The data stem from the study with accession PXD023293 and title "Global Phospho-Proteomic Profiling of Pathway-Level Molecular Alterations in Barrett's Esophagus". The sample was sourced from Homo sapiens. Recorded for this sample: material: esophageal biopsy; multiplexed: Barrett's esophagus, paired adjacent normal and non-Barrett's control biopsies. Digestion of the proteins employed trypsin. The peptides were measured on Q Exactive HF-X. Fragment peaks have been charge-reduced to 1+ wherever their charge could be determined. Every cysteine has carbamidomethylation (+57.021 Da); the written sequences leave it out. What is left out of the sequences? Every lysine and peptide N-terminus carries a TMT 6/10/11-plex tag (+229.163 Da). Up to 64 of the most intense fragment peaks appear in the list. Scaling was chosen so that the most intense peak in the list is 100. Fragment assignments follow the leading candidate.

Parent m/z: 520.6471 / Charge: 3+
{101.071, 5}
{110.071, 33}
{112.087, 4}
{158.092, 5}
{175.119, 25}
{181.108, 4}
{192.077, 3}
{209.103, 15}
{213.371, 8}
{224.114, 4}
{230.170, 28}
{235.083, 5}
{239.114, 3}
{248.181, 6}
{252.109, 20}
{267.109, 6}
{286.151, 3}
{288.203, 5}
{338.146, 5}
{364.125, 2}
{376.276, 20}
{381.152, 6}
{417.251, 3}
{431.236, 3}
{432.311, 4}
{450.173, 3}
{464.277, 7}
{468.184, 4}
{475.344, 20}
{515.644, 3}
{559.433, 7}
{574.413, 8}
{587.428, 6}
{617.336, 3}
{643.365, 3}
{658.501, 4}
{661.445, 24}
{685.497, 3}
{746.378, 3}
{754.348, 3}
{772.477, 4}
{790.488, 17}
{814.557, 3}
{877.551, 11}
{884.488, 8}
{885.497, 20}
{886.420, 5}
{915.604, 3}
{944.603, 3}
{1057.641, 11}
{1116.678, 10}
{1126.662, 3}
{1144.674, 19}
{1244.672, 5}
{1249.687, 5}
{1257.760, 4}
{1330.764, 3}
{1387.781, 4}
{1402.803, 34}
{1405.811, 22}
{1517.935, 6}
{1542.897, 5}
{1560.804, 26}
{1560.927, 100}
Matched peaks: 175.119 y1; 617.336 y5; 746.378 y6; 587.428 b1; 814.557 b3; 1057.641 b5; 1144.674 b6; 1257.760 b7; 158.092 y1-NH3; 286.151 y2-NH3; 1126.662 b6-H2O; 559.433 a1; 658.501 a2; 1116.678 a6; 101.071 immonium Q; 112.087 immonium R-NH3; 230.170 cleaved tag
Peptide call: KVQENSIQR
Reliability: 90%
Chemical formula: C61[13C]8H120N18[15N]2O20 | Matched intensity: 22% | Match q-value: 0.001 | Stretches of unproven order: V2-Q3